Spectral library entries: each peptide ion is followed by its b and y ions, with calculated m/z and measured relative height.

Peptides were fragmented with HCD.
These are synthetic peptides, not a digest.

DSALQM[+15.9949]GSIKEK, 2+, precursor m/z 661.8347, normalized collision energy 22
productMz:147.113, ab:19, ion:y1
productMz:203.066, ab:6, ion:b2
productMz:274.103, ab:47, ion:b3
productMz:276.155, ab:24, ion:y2
productMz:387.187, ab:27, ion:b4
productMz:404.250, ab:25, ion:y3
productMz:468.745, ab:10, ion:y8^2
productMz:515.246, ab:9, ion:b5
productMz:525.287, ab:48, ion:y9^2
productMz:560.805, ab:54, ion:y10^2
productMz:588.782, ab:5, ion:b11^2
productMz:604.321, ab:100, ion:y11^2
productMz:808.423, ab:36, ion:y7
productMz:919.419, ab:24, ion:b9
productMz:936.482, ab:54, ion:y8
productMz:1049.566, ab:16, ion:y9
productMz:1176.557, ab:23, ion:b11

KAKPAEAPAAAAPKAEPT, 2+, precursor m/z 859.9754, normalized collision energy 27
productMz:120.066, ab:2, ion:y1
productMz:200.139, ab:9, ion:b2
productMz:217.118, ab:19, ion:y2
productMz:328.234, ab:23, ion:b3
productMz:346.161, ab:1, ion:y3
productMz:468.269, ab:1, ion:b10^2
productMz:496.324, ab:2, ion:b5
productMz:539.306, ab:2, ion:b12^2
productMz:545.293, ab:1, ion:y5
productMz:587.833, ab:2, ion:b13^2
productMz:625.367, ab:6, ion:b6
productMz:642.346, ab:20, ion:y6
productMz:651.880, ab:6, ion:b14^2
productMz:687.399, ab:17, ion:b15^2
productMz:696.404, ab:17, ion:b7
productMz:713.383, ab:5, ion:y7
productMz:751.920, ab:100, ion:b16^2
productMz:760.409, ab:13, ion:y16^2
productMz:784.420, ab:3, ion:y8
productMz:795.928, ab:4, ion:y17^2
productMz:800.446, ab:6, ion:b17^2
productMz:855.457, ab:2, ion:y9
productMz:864.494, ab:2, ion:b9
productMz:935.531, ab:4, ion:b10
productMz:1006.568, ab:7, ion:b11
productMz:1023.547, ab:14, ion:y11
productMz:1077.605, ab:32, ion:b12
productMz:1094.584, ab:5, ion:y12
productMz:1223.627, ab:2, ion:y13
productMz:1302.753, ab:2, ion:b14
productMz:1373.790, ab:3, ion:b15
productMz:1391.717, ab:20, ion:y15
productMz:1502.833, ab:7, ion:b16

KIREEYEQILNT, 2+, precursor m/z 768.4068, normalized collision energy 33
productMz:120.066, ab:4, ion:y1
productMz:234.108, ab:22, ion:y2
productMz:347.193, ab:5, ion:y3
productMz:398.287, ab:4, ion:b3
productMz:410.222, ab:3, ion:b6^2
productMz:474.743, ab:10, ion:b7^2
productMz:527.330, ab:3, ion:b4
productMz:538.772, ab:100, ion:b8^2
productMz:595.314, ab:53, ion:b9^2
productMz:651.856, ab:10, ion:b10^2
productMz:656.373, ab:8, ion:b5
productMz:708.878, ab:4, ion:b11^2
productMz:819.436, ab:6, ion:b6
productMz:948.479, ab:18, ion:b7
productMz:1076.537, ab:32, ion:b8
productMz:1189.621, ab:19, ion:b9
productMz:1302.705, ab:10, ion:b10

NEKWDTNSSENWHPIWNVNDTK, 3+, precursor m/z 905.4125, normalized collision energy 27
productMz:147.113, ab:9, ion:y1
productMz:244.093, ab:13, ion:b2
productMz:248.160, ab:26, ion:y2
productMz:337.151, ab:9, ion:b5^2
productMz:372.188, ab:13, ion:b3
productMz:543.783, ab:9, ion:y9^2
productMz:558.267, ab:17, ion:b4
productMz:612.312, ab:9, ion:y10^2
productMz:673.294, ab:13, ion:b5
productMz:690.342, ab:13, ion:y6
productMz:814.840, ab:22, ion:b13^2
productMz:870.410, ab:9, ion:y14^2
productMz:876.421, ab:13, ion:y7
productMz:970.948, ab:9, ion:y16^2
productMz:989.505, ab:9, ion:y8
productMz:1021.472, ab:22, ion:y17^2
productMz:1062.449, ab:9, ion:b9
productMz:1069.969, ab:13, ion:b17^2
productMz:1078.985, ab:35, ion:y18^2
productMz:1086.558, ab:100, ion:y9
productMz:1119.504, ab:9, ion:b18^2
productMz:1172.025, ab:61, ion:y19^2
productMz:1223.617, ab:9, ion:y10
productMz:1234.039, ab:9, ion:b20^2
productMz:1236.072, ab:17, ion:y20^2
productMz:1491.614, ab:4, ion:b12

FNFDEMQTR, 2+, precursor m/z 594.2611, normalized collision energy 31
productMz:175.119, ab:9, ion:y1
productMz:262.119, ab:58, ion:b2
productMz:276.167, ab:11, ion:y2
productMz:404.225, ab:13, ion:y3
productMz:409.187, ab:1, ion:b3
productMz:535.266, ab:36, ion:y4
productMz:664.308, ab:56, ion:y5
productMz:779.335, ab:65, ion:y6
productMz:926.404, ab:100, ion:y7
productMz:1040.447, ab:24, ion:y8

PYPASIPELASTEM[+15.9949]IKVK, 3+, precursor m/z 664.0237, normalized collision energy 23
productMz:261.123, ab:31, ion:b2
productMz:629.329, ab:2, ion:b6
productMz:681.371, ab:6, ion:y12^2
productMz:781.429, ab:4, ion:y14^2
productMz:816.948, ab:3, ion:y15^2
productMz:855.425, ab:1, ion:b8
productMz:865.474, ab:100, ion:y16^2
productMz:947.006, ab:2, ion:y17^2
productMz:951.518, ab:2, ion:y8
productMz:1022.555, ab:2, ion:y9
productMz:1361.734, ab:4, ion:y12

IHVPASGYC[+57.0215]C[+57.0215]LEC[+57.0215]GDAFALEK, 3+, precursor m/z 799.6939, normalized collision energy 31
productMz:147.113, ab:50, ion:y1
productMz:251.150, ab:68, ion:b2
productMz:276.155, ab:29, ion:y2
productMz:350.219, ab:100, ion:b3
productMz:389.239, ab:33, ion:y3
productMz:413.216, ab:19, ion:b8^2
productMz:460.277, ab:56, ion:y4
productMz:493.232, ab:17, ion:b9^2
productMz:505.734, ab:10, ion:y9^2
productMz:518.309, ab:19, ion:b5
productMz:605.341, ab:10, ion:b6
productMz:607.345, ab:25, ion:y5
productMz:662.362, ab:53, ion:b7
productMz:678.382, ab:36, ion:y6
productMz:793.409, ab:18, ion:y7
productMz:825.425, ab:56, ion:b8
productMz:850.430, ab:79, ion:y8
productMz:985.456, ab:29, ion:b9
productMz:1010.461, ab:99, ion:y9
productMz:1139.504, ab:76, ion:y10
productMz:1145.487, ab:26, ion:b10
productMz:1252.588, ab:27, ion:y11
productMz:1412.618, ab:13, ion:y12

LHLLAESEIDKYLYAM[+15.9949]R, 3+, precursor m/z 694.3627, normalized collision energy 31
productMz:175.119, ab:5, ion:y1
productMz:251.150, ab:100, ion:b2
productMz:364.234, ab:47, ion:b3
productMz:393.191, ab:6, ion:y3
productMz:477.318, ab:6, ion:b4
productMz:480.752, ab:8, ion:y7^2
productMz:538.266, ab:3, ion:y8^2
productMz:548.355, ab:6, ion:b5
productMz:556.255, ab:15, ion:y4
productMz:594.808, ab:3, ion:y9^2
productMz:669.339, ab:19, ion:y5
productMz:677.398, ab:6, ion:b6
productMz:702.845, ab:8, ion:y11^2
productMz:706.875, ab:5, ion:b12^2
productMz:763.417, ab:2, ion:b13^2
productMz:764.430, ab:2, ion:b7
productMz:767.366, ab:9, ion:y12^2
productMz:802.885, ab:22, ion:y13^2
productMz:832.402, ab:24, ion:y6
productMz:859.427, ab:39, ion:y14^2
productMz:893.473, ab:9, ion:b8
productMz:915.969, ab:63, ion:y15^2
productMz:960.497, ab:6, ion:y7
productMz:984.498, ab:3, ion:y16^2
productMz:1006.557, ab:5, ion:b9
productMz:1075.524, ab:10, ion:y8
productMz:1121.584, ab:5, ion:b10
productMz:1188.608, ab:4, ion:y9
productMz:1317.651, ab:2, ion:y10

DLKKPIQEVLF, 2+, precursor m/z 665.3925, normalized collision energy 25
productMz:166.086, ab:8, ion:y1
productMz:229.118, ab:14, ion:b2
productMz:279.170, ab:31, ion:y2
productMz:357.213, ab:3, ion:b3
productMz:378.239, ab:2, ion:y3
productMz:412.255, ab:5, ion:b7^2
productMz:476.777, ab:9, ion:b8^2
productMz:485.308, ab:8, ion:b4
productMz:507.281, ab:2, ion:y4
productMz:526.311, ab:62, ion:b9^2
productMz:551.337, ab:8, ion:y9^2
productMz:582.853, ab:100, ion:b10^2
productMz:607.879, ab:14, ion:y10^2
productMz:635.340, ab:2, ion:y5
productMz:823.504, ab:17, ion:b7
productMz:845.477, ab:5, ion:y7
productMz:952.546, ab:7, ion:b8
productMz:973.572, ab:7, ion:y8
productMz:1051.615, ab:23, ion:b9
productMz:1101.667, ab:2, ion:y9
productMz:1164.699, ab:3, ion:b10

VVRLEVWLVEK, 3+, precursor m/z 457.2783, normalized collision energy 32
productMz:147.113, ab:24, ion:y1
productMz:199.144, ab:4, ion:b2
productMz:244.658, ab:3, ion:y4^2
productMz:276.155, ab:35, ion:y2
productMz:299.190, ab:6, ion:b5^2
productMz:337.697, ab:2, ion:y5^2
productMz:355.245, ab:8, ion:b3
productMz:375.224, ab:44, ion:y3
productMz:441.763, ab:4, ion:b7^2
productMz:468.329, ab:6, ion:b4
productMz:488.308, ab:47, ion:y4
productMz:498.305, ab:13, ion:b8^2
productMz:586.345, ab:16, ion:y9^2
productMz:597.372, ab:100, ion:b5
productMz:635.880, ab:27, ion:y10^2
productMz:674.387, ab:26, ion:y5
productMz:696.440, ab:54, ion:b6
productMz:773.456, ab:5, ion:y6
productMz:882.520, ab:15, ion:b7
productMz:995.604, ab:6, ion:b8

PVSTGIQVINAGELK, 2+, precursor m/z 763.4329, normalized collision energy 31
productMz:147.113, ab:29, ion:y1
productMz:197.128, ab:100, ion:b2
productMz:260.197, ab:34, ion:y2
productMz:284.160, ab:54, ion:b3
productMz:385.208, ab:11, ion:b4
productMz:389.239, ab:6, ion:y3
productMz:442.230, ab:26, ion:b5
productMz:446.261, ab:20, ion:y4
productMz:517.298, ab:26, ion:y5
productMz:555.314, ab:26, ion:b6
productMz:631.341, ab:60, ion:y6
productMz:665.372, ab:9, ion:y13^2
productMz:683.372, ab:14, ion:b7
productMz:744.425, ab:63, ion:y7
productMz:782.441, ab:11, ion:b8
productMz:843.493, ab:46, ion:y8
productMz:895.525, ab:6, ion:b9
productMz:971.552, ab:69, ion:y9
productMz:1009.568, ab:3, ion:b10
productMz:1084.636, ab:17, ion:y10
productMz:1141.658, ab:46, ion:y11
productMz:1242.705, ab:31, ion:y12
productMz:1329.737, ab:91, ion:y13
productMz:1428.806, ab:9, ion:y14

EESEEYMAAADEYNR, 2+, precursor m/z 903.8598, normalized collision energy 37
productMz:175.119, ab:36, ion:y1
productMz:259.092, ab:37, ion:b2
productMz:289.162, ab:9, ion:y2
productMz:346.124, ab:46, ion:b3
productMz:452.225, ab:38, ion:y3
productMz:581.268, ab:97, ion:y4
productMz:696.295, ab:24, ion:y5
productMz:767.332, ab:41, ion:y6
productMz:838.369, ab:69, ion:y7
productMz:909.406, ab:100, ion:y8
productMz:1040.447, ab:72, ion:y9
productMz:1203.510, ab:61, ion:y10
productMz:1332.552, ab:23, ion:y11
productMz:1461.595, ab:7, ion:y12
productMz:1548.627, ab:8, ion:y13

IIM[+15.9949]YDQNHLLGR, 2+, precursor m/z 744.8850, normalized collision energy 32
productMz:175.119, ab:25, ion:y1
productMz:227.175, ab:53, ion:b2
productMz:232.140, ab:68, ion:y2
productMz:345.224, ab:55, ion:y3
productMz:355.209, ab:3, ion:y6^2
productMz:374.211, ab:52, ion:b3
productMz:458.309, ab:33, ion:y4
productMz:476.752, ab:9, ion:y8^2
productMz:558.283, ab:22, ion:y9^2
productMz:595.367, ab:31, ion:y5
productMz:631.801, ab:83, ion:y10^2
productMz:652.301, ab:5, ion:b5
productMz:688.343, ab:48, ion:y11^2
productMz:709.410, ab:28, ion:y6
productMz:837.469, ab:59, ion:y7
productMz:952.496, ab:62, ion:y8
productMz:1031.462, ab:15, ion:b8
productMz:1115.559, ab:100, ion:y9
productMz:1144.546, ab:12, ion:b9
productMz:1257.630, ab:6, ion:b10
productMz:1262.595, ab:42, ion:y10